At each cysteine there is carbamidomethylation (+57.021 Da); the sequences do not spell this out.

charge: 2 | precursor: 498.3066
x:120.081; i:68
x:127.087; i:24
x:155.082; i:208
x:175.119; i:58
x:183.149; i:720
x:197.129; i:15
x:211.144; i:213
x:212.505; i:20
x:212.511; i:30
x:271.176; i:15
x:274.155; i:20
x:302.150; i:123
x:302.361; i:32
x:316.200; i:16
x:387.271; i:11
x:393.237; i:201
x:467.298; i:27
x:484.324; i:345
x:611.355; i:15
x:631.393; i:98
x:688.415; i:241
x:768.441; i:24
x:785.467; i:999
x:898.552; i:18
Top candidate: PLPGFPVIR
Match probability: 0.99
Mods: none | Calculated mass: 994.5964 Da | Error: +2.3 ppm | Explained intensity: 97% | Measured neutral mass: 994.599 Da
Fragment matches: 785.467 -> y7, 183.149 -> a2, 484.324 -> y4, 688.415 -> y6, 211.144 -> b2, 155.082 -> internal-PG, 393.237 -> y7(2+), 302.150 -> internal-PGF, 631.393 -> y5, 120.081 -> imm F, 175.119 -> y1, 467.298 -> y4-NH3, 768.441 -> y7-NH3, 127.087 -> internal-PG-CO, 898.552 -> y8, 316.200 -> y5(2+), 271.176 -> y2-NH3, 197.129 -> internal-PV, 611.355 -> internal-PGFPVI, 387.271 -> y3

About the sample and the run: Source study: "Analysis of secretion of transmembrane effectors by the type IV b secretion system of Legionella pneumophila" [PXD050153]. Organism(s): Legionella pneumophila. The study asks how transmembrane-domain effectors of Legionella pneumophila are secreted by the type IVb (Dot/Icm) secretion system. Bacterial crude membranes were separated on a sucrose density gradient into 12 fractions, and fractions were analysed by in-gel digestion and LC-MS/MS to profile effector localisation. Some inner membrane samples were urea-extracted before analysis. The digest was prepared with trypsin. Instrument: Q Exactive (fragmentation by HCD).